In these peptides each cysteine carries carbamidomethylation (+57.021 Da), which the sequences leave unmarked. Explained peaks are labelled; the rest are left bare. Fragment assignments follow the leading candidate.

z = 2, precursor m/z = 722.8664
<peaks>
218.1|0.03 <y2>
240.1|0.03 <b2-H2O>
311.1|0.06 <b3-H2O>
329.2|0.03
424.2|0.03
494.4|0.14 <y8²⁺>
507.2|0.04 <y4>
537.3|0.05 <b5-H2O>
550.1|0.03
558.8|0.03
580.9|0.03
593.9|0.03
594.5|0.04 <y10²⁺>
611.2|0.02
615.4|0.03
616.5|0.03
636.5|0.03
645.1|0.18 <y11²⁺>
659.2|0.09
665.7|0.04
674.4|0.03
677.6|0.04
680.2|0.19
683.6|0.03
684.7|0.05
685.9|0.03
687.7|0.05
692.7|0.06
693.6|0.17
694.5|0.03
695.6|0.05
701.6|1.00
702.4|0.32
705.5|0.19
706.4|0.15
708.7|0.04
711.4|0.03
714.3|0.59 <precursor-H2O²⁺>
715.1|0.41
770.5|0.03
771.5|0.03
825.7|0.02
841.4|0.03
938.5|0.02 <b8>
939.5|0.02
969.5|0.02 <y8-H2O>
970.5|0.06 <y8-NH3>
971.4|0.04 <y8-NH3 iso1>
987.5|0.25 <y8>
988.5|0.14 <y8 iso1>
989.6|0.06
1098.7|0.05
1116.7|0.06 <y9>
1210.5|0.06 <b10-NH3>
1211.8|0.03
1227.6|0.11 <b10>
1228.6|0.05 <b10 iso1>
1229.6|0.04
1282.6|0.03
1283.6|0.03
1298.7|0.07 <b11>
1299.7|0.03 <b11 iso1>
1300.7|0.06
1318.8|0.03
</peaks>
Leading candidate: [Carbamyl]-LTAEPNRICEAK [highly likely]
Chemical formula: C59H101N19O21S
Calculated monoisotopic mass: 1443.7140 Da
Explained intensity: 36%
Bond coverage: 7 of 11
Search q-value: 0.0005
Protein's organism: Bacillus subtilis
Stretches of unproven order: P5-I8, C9-E10

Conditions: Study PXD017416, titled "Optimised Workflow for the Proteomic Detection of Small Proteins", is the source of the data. Origin (species): Bacillus subtilis subsp. subtilis str. 168. enzyme=trypsin. Tandem mass spectra were obtained by CID. Fragment tolerance: 0.5 m/z.